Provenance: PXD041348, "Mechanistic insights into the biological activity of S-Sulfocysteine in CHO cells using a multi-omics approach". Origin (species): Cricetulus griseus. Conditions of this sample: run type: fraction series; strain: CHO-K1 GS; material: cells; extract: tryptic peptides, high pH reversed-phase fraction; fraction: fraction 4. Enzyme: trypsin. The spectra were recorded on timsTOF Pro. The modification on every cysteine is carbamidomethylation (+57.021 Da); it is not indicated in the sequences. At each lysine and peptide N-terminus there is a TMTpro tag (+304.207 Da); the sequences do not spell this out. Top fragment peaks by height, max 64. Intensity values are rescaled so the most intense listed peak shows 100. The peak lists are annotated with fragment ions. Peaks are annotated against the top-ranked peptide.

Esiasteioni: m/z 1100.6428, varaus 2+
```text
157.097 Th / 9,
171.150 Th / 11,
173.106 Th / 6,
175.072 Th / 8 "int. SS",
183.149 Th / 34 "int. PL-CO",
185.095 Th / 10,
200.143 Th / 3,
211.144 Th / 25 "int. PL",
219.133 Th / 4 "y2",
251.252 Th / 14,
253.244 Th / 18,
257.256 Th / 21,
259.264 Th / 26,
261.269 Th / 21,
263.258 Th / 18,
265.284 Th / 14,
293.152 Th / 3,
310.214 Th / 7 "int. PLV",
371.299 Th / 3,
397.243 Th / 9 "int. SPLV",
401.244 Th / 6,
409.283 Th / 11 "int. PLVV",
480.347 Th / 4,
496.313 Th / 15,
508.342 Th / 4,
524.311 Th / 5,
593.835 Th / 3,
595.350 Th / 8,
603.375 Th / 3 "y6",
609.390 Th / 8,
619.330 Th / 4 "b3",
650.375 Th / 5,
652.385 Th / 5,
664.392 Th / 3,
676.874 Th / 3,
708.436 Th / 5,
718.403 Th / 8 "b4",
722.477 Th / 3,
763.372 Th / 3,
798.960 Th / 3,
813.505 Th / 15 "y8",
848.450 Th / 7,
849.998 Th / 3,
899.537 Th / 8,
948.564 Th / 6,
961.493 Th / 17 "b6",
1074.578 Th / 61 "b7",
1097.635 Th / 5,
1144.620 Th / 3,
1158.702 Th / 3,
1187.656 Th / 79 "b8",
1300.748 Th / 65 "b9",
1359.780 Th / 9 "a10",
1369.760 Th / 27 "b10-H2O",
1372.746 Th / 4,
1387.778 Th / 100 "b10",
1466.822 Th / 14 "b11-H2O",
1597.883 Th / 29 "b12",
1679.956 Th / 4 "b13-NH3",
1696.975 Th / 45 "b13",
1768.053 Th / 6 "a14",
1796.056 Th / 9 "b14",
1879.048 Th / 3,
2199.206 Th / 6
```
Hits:
- DQAVENILLSPLVVVSSL (very strong, 99%)
Modifications: only the fixed ones; Matched intensity: 66%; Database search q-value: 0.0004; Measured neutral mass: 2199.271 Da; Stretches of unproven order: D1-A3, E5-N6, P11-L12, V15-S16, S17-L18